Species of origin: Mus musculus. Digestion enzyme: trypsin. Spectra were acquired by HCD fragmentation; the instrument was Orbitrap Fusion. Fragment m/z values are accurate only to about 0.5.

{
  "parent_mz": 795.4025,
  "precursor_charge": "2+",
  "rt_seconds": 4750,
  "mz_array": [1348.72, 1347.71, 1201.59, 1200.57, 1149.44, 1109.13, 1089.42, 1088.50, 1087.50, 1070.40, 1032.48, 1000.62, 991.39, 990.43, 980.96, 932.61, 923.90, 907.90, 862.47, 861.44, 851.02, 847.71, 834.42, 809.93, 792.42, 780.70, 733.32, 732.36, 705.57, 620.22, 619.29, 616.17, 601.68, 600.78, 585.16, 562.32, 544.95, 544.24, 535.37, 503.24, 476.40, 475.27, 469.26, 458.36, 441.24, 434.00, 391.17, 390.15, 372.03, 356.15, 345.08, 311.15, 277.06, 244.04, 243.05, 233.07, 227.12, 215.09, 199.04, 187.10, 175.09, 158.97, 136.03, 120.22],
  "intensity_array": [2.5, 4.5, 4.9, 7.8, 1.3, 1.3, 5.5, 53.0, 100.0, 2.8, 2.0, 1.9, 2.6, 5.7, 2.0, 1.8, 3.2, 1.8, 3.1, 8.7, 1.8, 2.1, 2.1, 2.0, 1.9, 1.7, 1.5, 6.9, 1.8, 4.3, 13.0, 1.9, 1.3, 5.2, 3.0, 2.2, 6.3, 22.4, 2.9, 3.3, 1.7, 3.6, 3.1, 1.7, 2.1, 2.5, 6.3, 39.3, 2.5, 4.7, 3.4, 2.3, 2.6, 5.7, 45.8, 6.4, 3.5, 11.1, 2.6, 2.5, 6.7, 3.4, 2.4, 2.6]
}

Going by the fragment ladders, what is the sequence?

The 2+ precursor at m/z 795.4025 corresponds to a neutral mass of 1588.790 Da.

We read the y series from the C-terminus, starting from water plus a proton (19.018):
y1 175.09: +156.07 = R
y? 562.32: +387.23 = a stretch that the mass alone does not identify
y? 619.29: +56.97 = G
y? 732.36: +113.07 = L/I
y? 861.44: +129.08 = E
y? 990.43: +128.99 = E
y? 1087.50: +97.07 = P
y? 1200.57: +113.07 = L/I
y? 1347.71: +147.14 = F
Difference between MH+ and the last y ion: 242.09 = perhaps E + L/I, or K/Q + N (order unknown)

b series read N-terminus first; origin at a proton (1.007):
b2 243.05: +242.04 = perhaps E + L/I, or K/Q + N (order unknown)
b3 390.15: +147.10 = F
b4 503.24: +113.09 = L/I

So far the sequence reads [242.04 Da]FLPEELG[387.23 Da]R, with masses in place of the unread parts. Mass does not tell L from I, so L stands for either.

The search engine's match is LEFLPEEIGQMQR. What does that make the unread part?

LE accounts for the 242.04 gap (calc. 242.127).
QMQ accounts for the 387.23 gap (calc. 387.158).
Peptide mass: 1588.792 Da (calculated).

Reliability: very high, 99%
Peaks accounted for:
175.09: y1
562.32: y4
619.29: y5
732.36: y6
861.44: y7
990.43: y8
1087.50: y9
1200.57: y10
600.78: y10++
1347.71: y11
243.05: b2
390.15: b3
503.24: b4
1070.40: y9-NH3
215.09: a2
475.27: a4
544.24: y4-H2O or y9++
391.17: b3 isotope
620.22: y5 isotope
733.32: y6 isotope
862.47: y7 isotope
991.39: y8 isotope
1088.50: y9 isotope
1201.59: y10 isotope
1348.72: y11 isotope